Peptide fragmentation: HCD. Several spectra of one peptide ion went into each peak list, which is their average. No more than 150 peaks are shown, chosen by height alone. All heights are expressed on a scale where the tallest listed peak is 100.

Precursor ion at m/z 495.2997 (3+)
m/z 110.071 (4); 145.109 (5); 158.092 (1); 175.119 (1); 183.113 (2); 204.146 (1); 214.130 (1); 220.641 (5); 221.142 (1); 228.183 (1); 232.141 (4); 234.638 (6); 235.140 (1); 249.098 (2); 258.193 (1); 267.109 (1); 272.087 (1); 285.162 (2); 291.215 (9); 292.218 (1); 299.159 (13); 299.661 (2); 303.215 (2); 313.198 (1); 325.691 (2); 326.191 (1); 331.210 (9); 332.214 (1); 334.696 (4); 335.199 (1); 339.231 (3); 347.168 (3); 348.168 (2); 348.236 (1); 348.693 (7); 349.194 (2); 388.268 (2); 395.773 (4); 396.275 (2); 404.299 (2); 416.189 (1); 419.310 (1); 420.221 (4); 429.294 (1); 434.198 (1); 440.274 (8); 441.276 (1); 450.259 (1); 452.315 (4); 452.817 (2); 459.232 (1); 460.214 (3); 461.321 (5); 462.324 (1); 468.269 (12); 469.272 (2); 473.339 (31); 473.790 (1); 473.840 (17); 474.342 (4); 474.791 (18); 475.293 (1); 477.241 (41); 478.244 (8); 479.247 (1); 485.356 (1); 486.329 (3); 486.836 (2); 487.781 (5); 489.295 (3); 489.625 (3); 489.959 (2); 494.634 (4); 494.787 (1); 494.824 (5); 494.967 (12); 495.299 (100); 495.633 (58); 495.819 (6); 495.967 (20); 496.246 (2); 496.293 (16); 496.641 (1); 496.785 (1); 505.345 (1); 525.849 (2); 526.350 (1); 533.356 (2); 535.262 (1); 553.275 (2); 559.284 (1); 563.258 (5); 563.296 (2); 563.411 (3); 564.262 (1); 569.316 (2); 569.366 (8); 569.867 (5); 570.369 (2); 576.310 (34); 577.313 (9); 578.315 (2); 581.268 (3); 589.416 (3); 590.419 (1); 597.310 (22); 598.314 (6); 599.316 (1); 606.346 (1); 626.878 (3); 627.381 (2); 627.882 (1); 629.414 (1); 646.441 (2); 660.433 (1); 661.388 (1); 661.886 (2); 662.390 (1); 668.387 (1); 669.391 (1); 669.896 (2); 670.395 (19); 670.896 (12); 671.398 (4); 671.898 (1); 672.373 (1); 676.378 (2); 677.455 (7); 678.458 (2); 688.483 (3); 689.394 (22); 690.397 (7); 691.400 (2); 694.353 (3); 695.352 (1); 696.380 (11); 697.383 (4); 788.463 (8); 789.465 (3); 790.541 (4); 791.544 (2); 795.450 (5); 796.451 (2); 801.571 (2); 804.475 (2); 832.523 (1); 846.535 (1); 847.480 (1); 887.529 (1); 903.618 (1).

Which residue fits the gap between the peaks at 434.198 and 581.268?
Between the peaks lies a gap of 147.070, matching phenylalanine (F), for which the residue mass is 147.068.

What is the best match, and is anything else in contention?
[+144.1021]-SDSFIINK[+144.1021]K[+144.1021]
Certainty: high

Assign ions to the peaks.
291.215 y(1); 563.411 y(2); 677.455 y(3); 339.231 y(3)^2; 790.541 y(4); 395.773 y(4)^2; 903.618 y(5); 452.315 y(5)^2; 525.849 y(6)^2; 569.366 y(7)^2; 626.878 y(8)^2; 232.141 b(1); 347.168 b(2); 434.198 b(3); 581.268 b(4); 694.353 b(5); 660.433 y(3)-17; 416.189 b(3)-18; 563.258 b(4)-18; 204.146 a(1); 553.275 a(4); 489.295 precursor-18^3; 489.625 precursor-17^3; 495.299 precursor^3; 145.109 tag ion; 292.218 y(1) 13C; 348.168 b(2) 13C; 396.275 y(4)^2 13C; 452.817 y(5)^2 13C; 489.959 precursor-17^3 13C; 495.633 precursor^3 13C; 495.967 precursor^3 13C2; 526.350 y(6)^2 13C; 564.262 b(4)-18 13C; 569.867 y(7)^2 13C; 570.369 y(7)^2 13C2; 627.381 y(8)^2 13C; 627.882 y(8)^2 13C2; 678.458 y(3) 13C; 695.352 b(5) 13C; 791.544 y(4) 13C